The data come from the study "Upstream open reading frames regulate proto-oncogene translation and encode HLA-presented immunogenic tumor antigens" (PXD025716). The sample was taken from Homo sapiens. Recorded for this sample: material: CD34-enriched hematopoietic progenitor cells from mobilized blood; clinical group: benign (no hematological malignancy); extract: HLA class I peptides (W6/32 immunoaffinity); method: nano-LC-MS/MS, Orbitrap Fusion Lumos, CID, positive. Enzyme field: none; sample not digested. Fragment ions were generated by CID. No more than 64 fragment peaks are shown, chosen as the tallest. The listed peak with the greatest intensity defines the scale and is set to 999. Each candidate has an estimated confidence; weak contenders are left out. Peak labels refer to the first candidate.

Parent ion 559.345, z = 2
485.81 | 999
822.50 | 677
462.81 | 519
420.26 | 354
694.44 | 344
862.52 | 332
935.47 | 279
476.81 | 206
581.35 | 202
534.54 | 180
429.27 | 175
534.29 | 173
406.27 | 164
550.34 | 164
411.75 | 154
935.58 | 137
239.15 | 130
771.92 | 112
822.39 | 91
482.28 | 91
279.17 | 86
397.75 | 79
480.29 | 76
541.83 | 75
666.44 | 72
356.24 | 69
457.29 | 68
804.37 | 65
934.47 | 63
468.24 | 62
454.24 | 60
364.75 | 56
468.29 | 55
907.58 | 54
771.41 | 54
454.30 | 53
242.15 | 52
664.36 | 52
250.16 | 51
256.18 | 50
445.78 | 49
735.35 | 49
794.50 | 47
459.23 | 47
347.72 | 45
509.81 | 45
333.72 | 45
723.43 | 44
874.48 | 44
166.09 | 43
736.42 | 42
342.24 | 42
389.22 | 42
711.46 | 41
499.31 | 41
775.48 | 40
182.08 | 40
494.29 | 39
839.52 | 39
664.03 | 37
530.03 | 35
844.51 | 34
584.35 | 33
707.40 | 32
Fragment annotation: y(1) 166.09, b(2)-17 239.15, internal LQ 242.15, b(4)^2+ 250.16, b(2) 256.18, y(2) 279.17, b(6)-17^2+ 347.72, b(6)^2+ 356.24, y(3)-18 389.22, b(7)-17^2+ 411.75, b(7)^2+ 420.26, b(8)-17^2+ 468.29, b(8)^2+ 476.81, b(4)-17 482.28, b(4) 499.31, y(8)^2+ 509.81, p-18^2+ 550.34, b(5)-17 581.35, b(6)-17 694.44, b(6) 711.46, y(6) 775.48, b(7)-17 822.50, b(7) 839.52, y(7)-18 844.51, y(7) 862.52, b(8)-17 935.58
Top hit: VRSRVLQLF (very strong, 99%)
Formula: C51H88N16O12; Cleavages seen: 7 of 8; From protein: Condensin complex subunit 1 (NCAPD2, Q15021); Position in protein: 380-388; Taxon: Homo sapiens; Stretches of unproven order: V5-L6